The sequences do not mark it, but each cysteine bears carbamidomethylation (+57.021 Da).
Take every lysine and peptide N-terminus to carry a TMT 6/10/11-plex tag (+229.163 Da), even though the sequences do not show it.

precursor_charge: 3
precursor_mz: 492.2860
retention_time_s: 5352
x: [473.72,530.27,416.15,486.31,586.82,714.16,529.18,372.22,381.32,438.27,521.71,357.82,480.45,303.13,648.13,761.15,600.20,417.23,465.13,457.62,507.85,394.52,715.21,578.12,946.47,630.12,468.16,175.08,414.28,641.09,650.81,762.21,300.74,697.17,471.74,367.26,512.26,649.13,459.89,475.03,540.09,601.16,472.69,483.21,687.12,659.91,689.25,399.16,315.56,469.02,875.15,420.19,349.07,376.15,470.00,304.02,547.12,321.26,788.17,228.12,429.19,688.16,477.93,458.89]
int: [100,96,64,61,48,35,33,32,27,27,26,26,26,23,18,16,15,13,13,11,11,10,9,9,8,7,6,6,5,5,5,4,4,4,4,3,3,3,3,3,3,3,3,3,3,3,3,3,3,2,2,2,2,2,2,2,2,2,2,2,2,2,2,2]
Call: TESTLNALLQR (almost certain)
Modifications: only the fixed ones | Calculated mass: 1473.8354 Da | Matched intensity: 79% | Backbone bonds with an ion: 8 of 10 | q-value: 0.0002 | Protein: Neuronal pentraxin-2 (Nptx2, O70340) | Organism: Mus musculus | Order not fixed by the main ion series: T1-S3
Fragment assignments:
175.08: y1+
300.74: y5++
303.13: y2+ or a1+
357.82: y6++
372.22: b5-H2O++
381.32: b5++
399.16: y3-NH3+
414.28: y7++
416.15: y3+
417.23: y3+ 13C
438.27: b6++
473.72: b7++
486.31: precursor-H2O+++
512.26: y4-NH3+
529.18: y4+
530.27: b8++
547.12: b3+
586.82: b9++
600.20: y5+
601.16: y5+ 13C
630.12: b4-H2O+
648.13: b4+
649.13: b4+ 13C
650.81: b10++
714.16: y6+
715.21: y6+ 13C
761.15: b5+
762.21: b5+ 13C
946.47: b7+

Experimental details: Sample species: Mus musculus. Proteolysis: trypsin. Fragmentation was done with CID. Fragments were measured at unit resolution, so match them within 0.5 m/z.